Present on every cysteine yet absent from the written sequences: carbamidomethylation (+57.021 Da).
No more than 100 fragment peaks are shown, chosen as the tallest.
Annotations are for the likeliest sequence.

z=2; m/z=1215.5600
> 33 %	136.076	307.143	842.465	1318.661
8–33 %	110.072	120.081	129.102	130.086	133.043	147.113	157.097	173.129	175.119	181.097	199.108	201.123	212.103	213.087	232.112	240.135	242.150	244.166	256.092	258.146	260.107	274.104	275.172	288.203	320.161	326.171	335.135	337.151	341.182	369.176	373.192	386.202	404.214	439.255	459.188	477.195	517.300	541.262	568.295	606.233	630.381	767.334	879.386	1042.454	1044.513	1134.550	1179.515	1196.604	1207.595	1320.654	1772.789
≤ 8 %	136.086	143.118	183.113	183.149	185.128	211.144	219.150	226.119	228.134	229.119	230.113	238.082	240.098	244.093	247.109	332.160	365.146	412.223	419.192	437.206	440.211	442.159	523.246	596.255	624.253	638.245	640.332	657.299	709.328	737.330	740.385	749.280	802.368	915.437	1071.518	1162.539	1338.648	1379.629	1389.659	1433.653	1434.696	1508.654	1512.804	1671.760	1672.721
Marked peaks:
* 110.07 = immonium H
* 129.10 = y1-H2O
* 130.09 = y1-NH3
* 133.04 = immonium C(cam)
* 136.08 = immonium Y
* 147.11 = y1
* 240.14 = GSL-H2O internal
* 256.09 = b3-H2O
* 258.15 = GSL internal
* 274.10 = b3
* 307.14 = y2
* 369.18 = b4-H2O
* 440.21 = b5-H2O
* 541.26 = b6-H2O
* 638.25 = y5
* 640.33 = b7-H2O
* 749.28 = y6-NH3
* 879.39 = y7
* 1042.45 = y8
* 1134.55 = b11-H2O
* 1179.52 = y9
* 1379.63 = y11
* 1508.65 = y12
* 1671.76 = y13
* 1772.79 = y14
Putative peptide: EGSLATVTYETVHYLQDTDCK [99%]
Modified residues: only the fixed ones
Elemental formula: C104H160N26O39S
Bond coverage: 11 of 20
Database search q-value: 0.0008
Measured neutral mass: 2429.105 Da

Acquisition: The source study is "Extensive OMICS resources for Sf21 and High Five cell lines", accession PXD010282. The study covers Spodoptera frugiperda and Trichoplusia ni. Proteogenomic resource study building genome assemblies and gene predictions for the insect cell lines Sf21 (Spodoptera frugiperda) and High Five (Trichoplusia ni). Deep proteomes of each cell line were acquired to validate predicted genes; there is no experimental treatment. The proteins had been digested by trypsin. Peaks come from MaxQuant's processed lists, in which most multiply charged fragments are given as 1+.